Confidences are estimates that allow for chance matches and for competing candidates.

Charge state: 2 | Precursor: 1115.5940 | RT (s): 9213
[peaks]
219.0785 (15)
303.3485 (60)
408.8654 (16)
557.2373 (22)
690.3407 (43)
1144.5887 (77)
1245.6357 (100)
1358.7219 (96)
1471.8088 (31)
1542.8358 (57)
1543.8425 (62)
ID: AM(+15.99)LQDIAILTGGQVISEELGR
Reliability: strong
Lower-ranked matches: -
PTMs: oxidation on M2
Formula: C95H164N26O33S
Precursor mass error: +2.7 ppm
Explained intensity: 87%
Order not fixed by the main ion series: A1-M2, L3-I6, G11-I15, S16-R21
Peak annotations: 219.0785 b2; 557.2373 b5-H2O; 690.3407 y6; 1144.5887 y11; 1245.6357 y12; 1358.7219 y13; 1471.8088 y14; 1542.8358 y15; 1543.8425 y15 13C

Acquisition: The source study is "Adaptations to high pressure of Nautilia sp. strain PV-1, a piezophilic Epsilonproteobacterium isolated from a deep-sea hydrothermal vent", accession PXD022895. Sample from Nautilia sp. PV-1. Sample details: strain: PV-1; material: cells; genome: NZ_CP026530. The peptides result from digestion with trypsin. Source instrument: Q Exactive HF.